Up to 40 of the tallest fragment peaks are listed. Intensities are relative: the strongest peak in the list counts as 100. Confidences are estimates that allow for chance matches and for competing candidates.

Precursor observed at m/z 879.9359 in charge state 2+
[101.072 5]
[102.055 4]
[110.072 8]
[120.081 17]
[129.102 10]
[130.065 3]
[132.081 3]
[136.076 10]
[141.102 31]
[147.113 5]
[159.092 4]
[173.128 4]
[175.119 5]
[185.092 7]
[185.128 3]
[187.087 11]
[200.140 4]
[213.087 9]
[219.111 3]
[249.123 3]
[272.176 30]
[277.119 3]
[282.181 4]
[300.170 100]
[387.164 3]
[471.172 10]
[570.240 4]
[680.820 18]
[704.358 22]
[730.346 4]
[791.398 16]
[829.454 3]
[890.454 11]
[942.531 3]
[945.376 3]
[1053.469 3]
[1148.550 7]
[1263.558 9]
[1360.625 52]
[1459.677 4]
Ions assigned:
y1+ 147.113
y6+ 704.358
y7+ 791.398
y8+ 890.454
y10+ 1148.550
y11+ 1263.558
y12+ 1360.625
y12++ 680.820
y13+ 1459.677
y13++ 730.346
b2+ 300.170
y1-H2O+ 129.102
a2+ 272.176
internal-SP 185.092
internal-PD 213.087
internal-PDEE 471.172
internal-PDEEV 570.240
immonium E 102.055
immonium W 159.092
First choice: LWVPDEEVSPETMVK
Chance of being right: 0.99
Mods: none
Error: +1.5 ppm
Matched intensity: 71%
Bond coverage: 8 of 14
From protein: Sister chromatid cohesion protein PDS5 homolog B (PDS5B, Q9NTI5)
Location: 811-825
Protein's organism: Homo sapiens
Observed mass: 1757.857 Da
Order not fixed by the main ion series: L1-W2, P10-V14

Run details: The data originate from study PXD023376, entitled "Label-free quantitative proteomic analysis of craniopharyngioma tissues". This one is from Homo sapiens. Sample details: material: tumor tissue; clinical group: adamantinomatous craniopharyngioma. The digestion used trypsin. Fragment spectra were generated by HCD and measured on Q Exactive Plus.